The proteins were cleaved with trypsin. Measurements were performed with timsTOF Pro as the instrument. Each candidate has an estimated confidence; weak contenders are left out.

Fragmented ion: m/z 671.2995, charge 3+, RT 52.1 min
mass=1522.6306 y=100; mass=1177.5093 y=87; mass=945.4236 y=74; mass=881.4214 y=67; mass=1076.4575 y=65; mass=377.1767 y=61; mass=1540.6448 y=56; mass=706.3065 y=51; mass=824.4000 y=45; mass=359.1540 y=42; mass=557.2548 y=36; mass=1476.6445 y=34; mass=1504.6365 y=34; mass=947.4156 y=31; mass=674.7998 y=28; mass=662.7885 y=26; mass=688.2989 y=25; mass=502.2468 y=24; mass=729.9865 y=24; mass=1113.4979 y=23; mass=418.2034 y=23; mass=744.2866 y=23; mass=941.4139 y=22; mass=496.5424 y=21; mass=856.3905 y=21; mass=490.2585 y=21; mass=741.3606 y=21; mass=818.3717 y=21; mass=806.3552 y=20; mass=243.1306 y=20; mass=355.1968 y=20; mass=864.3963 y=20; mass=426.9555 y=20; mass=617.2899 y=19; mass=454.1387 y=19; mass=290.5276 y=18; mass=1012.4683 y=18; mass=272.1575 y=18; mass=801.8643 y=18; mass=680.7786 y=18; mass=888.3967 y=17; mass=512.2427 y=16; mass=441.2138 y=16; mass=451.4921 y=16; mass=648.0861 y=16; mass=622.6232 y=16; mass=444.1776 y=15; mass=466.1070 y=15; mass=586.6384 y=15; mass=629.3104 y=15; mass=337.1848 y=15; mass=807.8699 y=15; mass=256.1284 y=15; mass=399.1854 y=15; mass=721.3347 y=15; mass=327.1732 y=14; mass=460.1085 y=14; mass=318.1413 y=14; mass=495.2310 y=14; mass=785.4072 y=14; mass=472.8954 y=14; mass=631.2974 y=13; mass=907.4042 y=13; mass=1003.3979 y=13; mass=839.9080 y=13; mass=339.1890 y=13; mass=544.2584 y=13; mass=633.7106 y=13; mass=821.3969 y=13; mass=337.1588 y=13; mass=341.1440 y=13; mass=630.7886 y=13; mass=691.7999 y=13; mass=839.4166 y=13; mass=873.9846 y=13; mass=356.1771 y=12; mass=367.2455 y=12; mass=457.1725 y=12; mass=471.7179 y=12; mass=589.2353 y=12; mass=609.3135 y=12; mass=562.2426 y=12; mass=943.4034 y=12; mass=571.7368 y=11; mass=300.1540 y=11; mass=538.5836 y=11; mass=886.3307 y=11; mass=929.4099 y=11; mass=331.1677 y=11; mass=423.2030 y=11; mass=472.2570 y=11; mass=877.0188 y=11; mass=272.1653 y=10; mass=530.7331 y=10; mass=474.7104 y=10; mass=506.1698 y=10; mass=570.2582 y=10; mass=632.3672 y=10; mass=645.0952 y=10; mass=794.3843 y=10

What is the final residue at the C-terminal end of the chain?
R, arginine.

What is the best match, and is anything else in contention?
* AETGLESFTMGM[+15.9949]NHLSDR (very strong)

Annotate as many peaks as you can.
272.1575 is internal-TGL | 300.1540 is internal-GLE | 341.1440 is b4-H2O+ | 359.1540 is b4+ | 377.1767 is y3+ | 472.2570 is y4-H2O+ | 490.2585 is y4+ | 609.3135 is y5-H2O+ | 630.7886 is y11-CH4SO++ | 662.7885 is y11++ | 706.3065 is y12++ | 741.3606 is y6+ | 824.4000 is y7-CH4SO+ | 881.4214 is y8-CH4SO+ | 888.3967 is y7+ | 945.4236 is y8+ | 1076.4575 is y9+ | 1177.5093 is y10+ | 1476.6445 is y13-CH4SO+ | 1504.6365 is b14-H2O+ | 1522.6306 is b14+ | 1540.6448 is y13+

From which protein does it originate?
Cathepsin propeptide inhibitor domain-containing protein (A0A674F6Q9, Salmo trutta), residues 50 to 67.

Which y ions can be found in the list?
y3, y4, y6, y7, y8, y9, y10, y11, y12 and y13.

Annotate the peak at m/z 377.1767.
m/z: 377.1767 | Ion: y3+ | Description: the last 3 residues (SDR), charge 1+

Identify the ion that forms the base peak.
m/z 1522.6306 represents b14+, namely the first 14 residues (AETGLESFTMGMNH), charge 1+.